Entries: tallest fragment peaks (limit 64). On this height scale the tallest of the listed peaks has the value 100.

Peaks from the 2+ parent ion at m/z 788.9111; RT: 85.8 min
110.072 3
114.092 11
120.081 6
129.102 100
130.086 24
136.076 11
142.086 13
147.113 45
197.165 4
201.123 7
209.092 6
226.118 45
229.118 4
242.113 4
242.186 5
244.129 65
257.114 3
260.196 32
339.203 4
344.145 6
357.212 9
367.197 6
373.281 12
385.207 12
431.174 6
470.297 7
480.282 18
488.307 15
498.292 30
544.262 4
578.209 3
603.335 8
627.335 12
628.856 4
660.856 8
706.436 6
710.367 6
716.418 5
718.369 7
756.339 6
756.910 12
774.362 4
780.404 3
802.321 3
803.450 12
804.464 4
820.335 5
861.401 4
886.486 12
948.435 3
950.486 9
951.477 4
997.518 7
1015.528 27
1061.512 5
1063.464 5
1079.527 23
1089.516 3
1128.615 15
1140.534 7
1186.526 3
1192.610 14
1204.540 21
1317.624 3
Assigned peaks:
y(1)	147.113
y(2)	260.196
y(3)	373.281
y(4)	488.307
y(5)	603.335
y(6)	716.418
y(7)	803.450
y(8)	950.486
y(9)	1079.527
y(10)	1192.610
y(11)^2+	660.856
y(12)^2+	718.369
b(1)	142.086
b(2)	257.114
b(3)	385.207
b(4)	498.292
b(5)	627.335
b(6)	774.362
b(7)	861.401
b(9)	1089.516
b(10)	1204.540
b(11)	1317.624
y(1)-H2O	129.102
y(1)-NH3	130.086
y(2)-H2O	242.186
y(4)-H2O	470.297
y(8)-CH4SO	886.486
y(9)-CH4SO	1015.528
y(9)-H2O	1061.512
y(10)-CH4SO	1128.615
y(11)-CH4SO^2+	628.856
b(3)-H2O	367.197
b(4)-H2O	480.282
b(6)-CH4SO	710.367
b(10)-CH4SO	1140.534
b(10)-H2O	1186.526
a(1)	114.092
a(2)	229.118
a(3)	357.212
prec-CH4SO^2+	756.910
int. SL	201.123
int. DK	244.129
int. LDD	344.145
int. SLDD	431.174
Ranking:
* [Acetyl]-VDKIEM[Oxidation]SLDDIIK | 99%
Calculated mass: 1575.8066 Da
Mass error: +0.7 ppm
From protein: LD24793p (Ref1, Q9V3E7)
Location: 2-14
Neutral mass: 1575.808 Da
Residues whose order the peaks leave open: none

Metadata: Taxonomy: Drosophila melanogaster. Protease for the digest: trypsin. Instrument: Q Exactive; fragmentation: HCD.